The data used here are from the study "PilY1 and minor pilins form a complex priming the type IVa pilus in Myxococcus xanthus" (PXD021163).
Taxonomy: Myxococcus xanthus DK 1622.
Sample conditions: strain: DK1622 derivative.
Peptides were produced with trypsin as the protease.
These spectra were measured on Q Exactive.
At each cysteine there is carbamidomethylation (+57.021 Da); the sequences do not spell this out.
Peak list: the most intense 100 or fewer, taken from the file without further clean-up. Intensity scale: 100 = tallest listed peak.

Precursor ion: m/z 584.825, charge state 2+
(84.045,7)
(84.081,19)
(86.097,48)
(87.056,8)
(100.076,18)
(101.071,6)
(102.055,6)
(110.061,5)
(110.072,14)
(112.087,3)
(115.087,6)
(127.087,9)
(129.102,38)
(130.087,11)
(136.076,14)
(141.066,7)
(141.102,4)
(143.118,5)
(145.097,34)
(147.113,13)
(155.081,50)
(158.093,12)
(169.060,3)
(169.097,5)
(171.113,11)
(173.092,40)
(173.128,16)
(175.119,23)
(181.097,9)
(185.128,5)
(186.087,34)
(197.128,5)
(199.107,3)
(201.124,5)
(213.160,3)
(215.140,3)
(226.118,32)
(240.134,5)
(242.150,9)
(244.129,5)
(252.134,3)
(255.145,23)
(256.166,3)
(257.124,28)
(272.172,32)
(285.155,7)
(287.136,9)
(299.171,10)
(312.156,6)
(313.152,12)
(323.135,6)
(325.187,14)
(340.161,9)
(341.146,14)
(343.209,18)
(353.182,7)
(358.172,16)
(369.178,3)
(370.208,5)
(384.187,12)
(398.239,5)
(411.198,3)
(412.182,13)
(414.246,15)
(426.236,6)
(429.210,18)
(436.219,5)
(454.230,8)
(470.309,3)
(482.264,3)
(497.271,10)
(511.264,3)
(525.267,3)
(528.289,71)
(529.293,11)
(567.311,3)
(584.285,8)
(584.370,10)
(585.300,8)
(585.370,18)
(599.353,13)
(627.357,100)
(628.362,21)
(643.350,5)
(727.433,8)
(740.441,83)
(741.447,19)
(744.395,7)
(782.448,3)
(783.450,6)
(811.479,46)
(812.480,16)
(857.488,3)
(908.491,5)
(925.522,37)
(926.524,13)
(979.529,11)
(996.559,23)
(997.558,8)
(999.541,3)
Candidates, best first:
- ATANALVNAAPR 99%
Mods: none
Explained intensity: 70%
From protein: Uncharacterized protein (MXAN_4674, Q1D3D3)
Taxon: Myxococcus xanthus
Observed mass: 1167.635 Da
Order taken from the database: A1-T2
Interpreted peaks: imm L/I 86.097, imm N 87.056, imm R-NH3 112.087, AP-CO internal 141.102, a2 145.097, b2-H2O 155.081, y1-NH3 158.093, AP internal 169.097, b2 173.092, y1 175.119, AL internal 185.128, AN internal 186.087, LV internal 213.160, b3-H2O 226.118, AAP internal 240.134, b3 244.129, y2-NH3 255.145, ANA internal 257.124, y2 272.172, VNA internal 285.155, TAN internal 287.136, NAL internal 299.171, b4-H2O 340.161, b4-NH3 341.146, y3 343.209, b4 358.172, ANAL internal 370.208, NALV internal 398.239, b5-H2O 411.198, b5-NH3 412.182, y4 414.246, b5 429.210, y5-NH3 511.264, b6-NH3 525.267, y5 528.289, y5 M+1 529.293, y6 627.357, y6 M+1 628.362, y7 740.441, y7 M+1 741.447, y8 811.479, y8 M+1 812.480, y9-NH3 908.491, y9 925.522, y9 M+1 926.524, y10-NH3 979.529, y10 996.559, y10 M+1 997.558